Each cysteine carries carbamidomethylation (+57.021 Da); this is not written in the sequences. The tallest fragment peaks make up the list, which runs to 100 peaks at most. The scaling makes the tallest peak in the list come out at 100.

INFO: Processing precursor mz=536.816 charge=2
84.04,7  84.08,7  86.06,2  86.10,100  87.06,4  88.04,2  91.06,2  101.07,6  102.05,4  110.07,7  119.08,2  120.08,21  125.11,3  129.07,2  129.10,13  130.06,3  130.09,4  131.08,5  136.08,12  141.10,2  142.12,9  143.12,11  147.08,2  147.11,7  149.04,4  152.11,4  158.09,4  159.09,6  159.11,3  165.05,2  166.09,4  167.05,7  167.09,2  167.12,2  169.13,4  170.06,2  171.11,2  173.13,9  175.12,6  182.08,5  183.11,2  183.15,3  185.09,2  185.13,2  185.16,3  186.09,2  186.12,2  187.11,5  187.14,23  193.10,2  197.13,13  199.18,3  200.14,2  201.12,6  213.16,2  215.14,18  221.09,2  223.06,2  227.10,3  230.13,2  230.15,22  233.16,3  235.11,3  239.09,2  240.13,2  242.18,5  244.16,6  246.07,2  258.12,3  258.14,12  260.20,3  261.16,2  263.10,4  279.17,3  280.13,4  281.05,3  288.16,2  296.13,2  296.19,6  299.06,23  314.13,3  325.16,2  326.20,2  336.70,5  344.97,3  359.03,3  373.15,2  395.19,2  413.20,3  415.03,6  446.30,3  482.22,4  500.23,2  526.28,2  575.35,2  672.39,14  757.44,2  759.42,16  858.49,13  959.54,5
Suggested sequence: LTVSPESVLK
Estimated confidence: confident
PTMs: none
Elemental formula: C48H85N11O16
Monoisotopic mass: 1071.6176 Da
Bond coverage: 7 of 9
Neutral mass: 1071.617 Da
Specificity: one end was not made by the enzyme
Peak annotations: 84.04 (immonium E-H2O) | 84.08 (immonium K-NH3) | 86.10 (immonium L/I) | 102.05 (immonium E) | 129.10 (y(1)-H2O) | 130.09 (y(1)-NH3) | 147.11 (y(1)) | 187.14 (a(2)) | 197.13 (b(2)-H2O) | 215.14 (b(2)) | 242.18 (y(2)-H2O) | 260.20 (y(2)) | 279.17 (y(5)-H2O++) | 296.13 (internal SPE-H2O) | 296.19 (b(3)-H2O) | 314.13 (internal SPE) | 336.70 (y(6)++) | 413.20 (internal VSPE) | 446.30 (y(4)) | 526.28 (internal PESVL) | 672.39 (y(6)) | 759.42 (y(7)) | 858.49 (y(8)) | 959.54 (y(9))

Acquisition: The sample: genotype: wild type; material: liver. enzyme=trypsin. Spectra were acquired by HCD fragmentation.